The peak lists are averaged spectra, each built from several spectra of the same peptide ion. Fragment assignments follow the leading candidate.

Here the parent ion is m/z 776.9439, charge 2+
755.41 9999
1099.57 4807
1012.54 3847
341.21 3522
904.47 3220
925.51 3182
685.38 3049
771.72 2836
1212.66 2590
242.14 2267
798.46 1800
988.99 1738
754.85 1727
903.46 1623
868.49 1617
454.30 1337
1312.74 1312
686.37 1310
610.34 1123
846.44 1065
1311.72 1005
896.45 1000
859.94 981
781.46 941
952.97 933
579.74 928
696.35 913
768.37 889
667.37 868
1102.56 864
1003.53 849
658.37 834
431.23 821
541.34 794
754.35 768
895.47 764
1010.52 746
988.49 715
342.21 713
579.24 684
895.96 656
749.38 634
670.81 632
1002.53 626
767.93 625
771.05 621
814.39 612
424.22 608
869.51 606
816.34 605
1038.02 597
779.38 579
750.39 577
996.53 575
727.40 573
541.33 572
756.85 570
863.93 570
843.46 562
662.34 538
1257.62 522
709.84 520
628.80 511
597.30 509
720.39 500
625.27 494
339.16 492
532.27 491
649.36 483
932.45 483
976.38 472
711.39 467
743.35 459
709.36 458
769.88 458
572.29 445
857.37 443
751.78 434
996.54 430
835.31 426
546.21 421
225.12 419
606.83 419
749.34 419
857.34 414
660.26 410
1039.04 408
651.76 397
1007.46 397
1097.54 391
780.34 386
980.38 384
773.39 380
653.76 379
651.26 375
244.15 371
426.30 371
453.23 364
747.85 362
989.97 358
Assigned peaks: 431.23 = y3 +QQR | 755.41 = y6 +PNL | 868.49 = y7 +L | 925.51 = y8 +G | 1012.54 = y9 +S | 1099.57 = y10 +S | 1212.66 = y11 +L | 606.83 = y11++ | 1311.72 = y12 +V | 720.39 = y13++ +Q | 242.14 = b2 +IQ | 341.21 = b3 +V | 454.30 = b4 +L | 541.33 = b5 +S | 685.38 = b7 +SG | 798.46 = b8 +L | 711.39 = y13-H2O++ | 225.12 = b2-NH3 | 610.34 = b6-H2O | 667.37 = b7-H2O | 426.30 = a4 | 767.93 = prec-H2O++ | 342.21 = b3 isotope | 869.51 = y7 isotope | 1312.74 = y12 isotope
Best match: IQVLSSGLPNLQQR
Reliability: confident
Modifications: none
Molecular formula: C67H117N21O21
Theoretical neutral mass: 1551.8733 Da
Share of listed intensity explained: 48%

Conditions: Sample organism: Zea mays. Fragmented by CID.